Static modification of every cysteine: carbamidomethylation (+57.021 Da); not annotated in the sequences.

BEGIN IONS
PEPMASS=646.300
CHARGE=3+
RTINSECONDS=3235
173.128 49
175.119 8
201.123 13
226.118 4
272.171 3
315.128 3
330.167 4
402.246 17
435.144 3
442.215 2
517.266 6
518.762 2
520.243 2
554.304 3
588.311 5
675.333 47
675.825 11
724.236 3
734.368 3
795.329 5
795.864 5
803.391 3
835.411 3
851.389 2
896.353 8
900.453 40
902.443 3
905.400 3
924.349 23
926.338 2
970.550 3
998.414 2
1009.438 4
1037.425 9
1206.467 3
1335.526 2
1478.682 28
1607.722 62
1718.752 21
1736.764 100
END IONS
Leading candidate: SLEEEGQELPQSADVQR with a sodium ion in place of a proton (+21.982 Da) (unlocalised) (confidence 0.90)
From protein: Nestin (NES, P48681); Species: Homo sapiens
Marked peaks: 173.13 a2, 175.12 y1, 201.12 b2, 226.12 internal PQ, 315.13 internal EGQ, 330.17 b3, 402.25 y3, 442.22 y8-NH3 2+, 517.27 y4, 588.31 y5, 675.33 y6, 795.86 y14-NH3 2+, 803.39 y7, 896.35 a8, 900.45 y8, 924.35 b8, 1009.44 a9, 1037.43 b9, 1478.68 y13, 1607.72 y14, 1718.75 y15-H2O, 1736.76 y15

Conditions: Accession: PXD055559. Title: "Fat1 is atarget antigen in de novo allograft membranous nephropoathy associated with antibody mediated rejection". The sample originates from Homo sapiens. The protease here was trypsin. Measurements were performed with Q Exactive as the instrument.